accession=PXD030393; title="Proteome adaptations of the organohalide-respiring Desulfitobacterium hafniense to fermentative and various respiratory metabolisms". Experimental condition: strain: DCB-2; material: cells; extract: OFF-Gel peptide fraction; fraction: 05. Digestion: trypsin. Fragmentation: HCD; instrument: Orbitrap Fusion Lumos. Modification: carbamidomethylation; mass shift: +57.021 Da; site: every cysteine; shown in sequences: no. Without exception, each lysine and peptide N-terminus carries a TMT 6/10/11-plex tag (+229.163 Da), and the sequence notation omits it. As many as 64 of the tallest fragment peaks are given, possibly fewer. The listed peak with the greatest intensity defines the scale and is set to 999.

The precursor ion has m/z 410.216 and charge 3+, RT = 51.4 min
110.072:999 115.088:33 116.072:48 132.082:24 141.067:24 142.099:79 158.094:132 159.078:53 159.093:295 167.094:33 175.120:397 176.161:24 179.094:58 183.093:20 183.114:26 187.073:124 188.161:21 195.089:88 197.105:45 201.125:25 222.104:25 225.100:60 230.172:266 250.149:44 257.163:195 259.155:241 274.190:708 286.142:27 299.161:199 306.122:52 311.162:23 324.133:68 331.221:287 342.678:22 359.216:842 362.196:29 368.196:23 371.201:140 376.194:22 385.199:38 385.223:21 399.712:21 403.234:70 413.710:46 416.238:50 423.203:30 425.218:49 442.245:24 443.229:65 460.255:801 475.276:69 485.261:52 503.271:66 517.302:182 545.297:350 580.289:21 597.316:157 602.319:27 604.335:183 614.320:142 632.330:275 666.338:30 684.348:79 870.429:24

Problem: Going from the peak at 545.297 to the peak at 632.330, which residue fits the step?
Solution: Spacing 87.033 -> serine (S), residue mass 87.032.

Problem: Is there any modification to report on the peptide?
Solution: None to report.

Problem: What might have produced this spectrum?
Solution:
* EWSHGEVR: 99%

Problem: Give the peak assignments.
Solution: 110.072 imm H, 158.094 y(1)-NH3, 159.078 int GE-CO, 159.093 imm W, 167.094 int HG-CO, 175.120 y(1), 187.073 int GE, 195.089 int HG, 197.105 int SH-CO, 225.100 int SH, 230.172 cleaved tag, 257.163 y(2)-NH3, 274.190 y(2), 286.142 int GEV, 299.161 y(5)++, 306.122 int HGE-H2O, 324.133 int HGE, 331.221 a(1), 342.678 y(6)++, 359.216 b(1), 376.194 b(4)-H2O++, 385.199 b(4)++, 385.223 y(3)-H2O, 403.234 y(3), 413.710 b(5)++, 423.203 int HGEV, 442.245 y(4)-H2O, 443.229 y(4)-NH3, 460.255 y(4), 517.302 a(2), 545.297 b(2), 580.289 y(5)-NH3, 597.316 y(5), 604.335 a(3), 614.320 b(3)-H2O, 632.330 b(3), 666.338 y(6)-H2O, 684.348 y(6), 870.429 y(7)

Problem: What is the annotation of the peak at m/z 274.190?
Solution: The signal at m/z 274.190 is annotated y(2): the last 2 residues (VR), charge 1+.

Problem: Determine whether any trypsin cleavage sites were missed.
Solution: There are none.

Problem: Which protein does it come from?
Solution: DNA-directed RNA polymerase subunit beta' (rpoC, Q250N9), residues 28 to 35.